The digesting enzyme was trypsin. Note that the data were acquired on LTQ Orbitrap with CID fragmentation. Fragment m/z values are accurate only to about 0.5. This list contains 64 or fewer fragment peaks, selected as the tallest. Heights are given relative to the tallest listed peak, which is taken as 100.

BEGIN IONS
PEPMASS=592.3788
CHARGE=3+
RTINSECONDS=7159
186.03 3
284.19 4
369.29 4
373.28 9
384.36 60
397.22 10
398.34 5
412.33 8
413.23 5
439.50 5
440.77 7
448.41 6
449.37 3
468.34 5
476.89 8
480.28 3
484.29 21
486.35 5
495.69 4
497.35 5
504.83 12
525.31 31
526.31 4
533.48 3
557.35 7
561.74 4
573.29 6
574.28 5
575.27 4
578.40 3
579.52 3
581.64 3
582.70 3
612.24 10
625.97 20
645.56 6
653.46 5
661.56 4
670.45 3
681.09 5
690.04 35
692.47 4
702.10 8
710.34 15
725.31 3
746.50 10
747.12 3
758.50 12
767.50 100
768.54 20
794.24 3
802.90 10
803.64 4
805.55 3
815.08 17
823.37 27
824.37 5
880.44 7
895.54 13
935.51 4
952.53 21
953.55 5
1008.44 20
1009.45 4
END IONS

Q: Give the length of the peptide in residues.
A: A total of 19 residues.

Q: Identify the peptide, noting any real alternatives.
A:
* VALLGAAGGIGQPLALLIK, probability 99%

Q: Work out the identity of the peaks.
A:
284.19 b3
373.28 y3
384.36 y7^2+
397.22 b4
412.33 b10^2+
440.77 b11^2+
476.89 y9^2+
486.35 y4
504.83 b12^2+
525.31 b6
526.31 b6 iso1
533.48 y10^2+
557.35 y5
578.40 b7-H2O
625.97 y13^2+
670.45 y6
690.04 y15^2+
710.34 b9
746.50 y16^2+
758.50 b17^2+
767.50 y7
768.54 y7 iso1
802.90 y17^2+
815.08 b18^2+
823.37 b10
824.37 b10 iso1
880.44 b11
895.54 y8
952.53 y9
953.55 y9 iso1
1008.44 b12
1009.45 b12 iso1

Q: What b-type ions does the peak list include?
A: b3, b4, b6, b9, b10, b11, b12, b17 and b18.

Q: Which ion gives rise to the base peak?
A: The identity of the m/z 767.50 peak is y7: the last 7 residues (PLALLIK), charge 1+.

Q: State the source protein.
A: malate dehydrogenase (nemdh, O81609, Pisum sativum), residues 82 to 100; number of other genes with the same peptide: 1.

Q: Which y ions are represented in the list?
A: y3, y4, y5, y6, y7, y8, y9, y10, y13, y15, y16 and y17.